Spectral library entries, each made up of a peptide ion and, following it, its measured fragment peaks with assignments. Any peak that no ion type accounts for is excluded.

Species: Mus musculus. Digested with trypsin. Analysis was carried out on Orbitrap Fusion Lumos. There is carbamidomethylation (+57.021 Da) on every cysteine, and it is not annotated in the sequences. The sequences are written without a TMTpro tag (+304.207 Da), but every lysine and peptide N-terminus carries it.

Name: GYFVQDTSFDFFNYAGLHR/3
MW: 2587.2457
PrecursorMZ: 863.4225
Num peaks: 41
110.071 15 immonium H
120.080 47 immonium F
136.075 13 immonium Y
158.092 4 y(1)-NH3
171.076 5 int. TS-H2O
175.119 23 y(1)
189.087 3 int. TS
207.112 5 int. SF-CO
228.134 4 int. VQ
235.107 8 int. SF
244.092 9 int. QD
263.102 5 int. FD
295.151 7 y(2)-NH3
305.214 15 intact tag
312.177 7 y(2)
343.161 4 int. VQD
350.134 6 int. SFD
362.235 12 b(1)
465.255 3 y(4)-NH3
482.283 11 y(4)
497.304 11 a(2)
525.298 48 b(2)
553.320 16 y(5)
644.371 20 a(3)
672.366 100 b(3)
716.382 14 y(6)
743.440 11 a(4)
771.434 54 b(4)
813.398 5 y(7)-NH3
830.424 25 y(7)
899.492 12 b(5)
977.491 24 y(8)
1014.518 14 b(6)
1124.559 26 y(9)
1184.585 7 b(8)-H2O
1222.560 3 y(10)-NH3
1239.586 20 y(10)
1386.653 12 y(11)
1473.686 8 y(12)
1574.732 4 y(13)
1689.756 4 y(14)
P(correct): 99%

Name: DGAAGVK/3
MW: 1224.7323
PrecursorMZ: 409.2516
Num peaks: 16
157.097 1 int. GV
305.215 14 intact tag
420.242 19 b(1)
434.294 2 y(1)-NH3
449.268 2 a(2)
451.320 100 y(1)
477.263 48 b(2)
520.305 37 a(3)
530.290 2 b(3)-H2O
548.300 82 b(3)
550.389 6 y(2)
591.342 6 a(4)
607.410 8 y(3)
619.337 22 b(4)
648.364 2 a(5)
676.359 31 b(5)
P(correct): 99%

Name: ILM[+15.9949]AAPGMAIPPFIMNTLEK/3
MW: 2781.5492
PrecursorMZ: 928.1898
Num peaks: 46
120.080 16 immonium F
155.081 17 int. PG
183.149 5 int. IP-CO
211.144 3 int. IP
217.133 7 int. PF-CO
226.118 5 int. APG
245.128 12 int. PF
286.121 22 int. PGM
305.214 19 intact tag
342.180 18 int. PPF
357.159 22 int. APGM
358.212 7 int. PFI
390.303 15 a(1)
418.298 40 b(1)
451.319 32 y(1)
455.264 20 int. IPPF
531.381 34 b(2)
562.351 5 y(2)-H2O
580.361 22 y(2)
586.304 8 int. PPFIM
614.418 12 b(3)-CH4SO
678.416 56 b(3)
685.455 20 b(4)-CH4SO
693.445 16 y(3)
700.347 6 int. PPFIMN
721.458 4 a(4)
749.453 62 b(4)
756.492 35 b(5)-CH4SO
792.495 8 a(5)
794.492 11 y(4)
820.490 100 b(5)
908.534 12 y(5)
917.542 5 b(6)
974.564 17 b(7)
1039.575 15 y(6)
1041.602 4 b(8)-CH4SO
1077.608 4 a(8)
1105.603 7 b(8)
1112.642 7 b(9)-CH4SO
1152.657 5 y(7)
1176.638 15 b(9)
1225.727 4 b(10)-CH4SO
1289.722 6 b(10)
1299.718 4 y(8)
1396.779 10 y(9)
1493.830 56 y(10)
P(correct): 99%

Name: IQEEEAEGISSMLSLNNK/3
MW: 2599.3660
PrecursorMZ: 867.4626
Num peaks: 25
173.128 6 int. IS-CO
201.086 11 int. EA
201.123 8 int. IS
258.108 10 int. QE
259.092 8 int. EE
305.214 58 intact tag
390.303 27 a(1)
418.297 74 b(1)
451.319 69 y(1)
546.358 44 b(2)
565.362 21 y(2)
662.377 9 y(3)-NH3
675.398 35 b(3)
679.404 35 y(3)
792.488 17 y(4)
804.440 68 b(4)
862.491 7 y(5)-NH3
879.519 22 y(5)
933.482 100 b(5)
986.506 6 b(6)-H2O
992.604 8 y(6)
1004.519 58 b(6)
1133.562 41 b(7)
1190.583 69 b(8)
1303.668 10 b(9)
P(correct): 99%

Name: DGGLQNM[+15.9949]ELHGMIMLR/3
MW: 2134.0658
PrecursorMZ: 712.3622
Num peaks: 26
110.071 53 immonium H
158.092 8 y(1)-NH3
175.118 32 y(1)
243.108 7 int. QN
271.176 9 y(2)-NH3
302.152 8 int. GMI
305.214 35 intact tag
326.127 8 int. HGM
419.242 10 y(3)
420.241 18 b(1)
429.227 22 y(7)^2
532.326 9 y(4)
534.283 65 b(3)
619.372 26 a(4)
647.367 49 b(4)
663.367 16 y(5)
720.388 100 y(6)
775.426 29 b(5)
857.447 86 y(7)
889.467 13 b(6)
970.530 30 y(8)
1081.565 8 y(9)-H2O
1099.572 24 y(9)
1101.548 10 b(8)-CH4SO
1182.608 14 y(10)-CH4SO
1296.653 17 y(11)-CH4SO
P(correct): 99%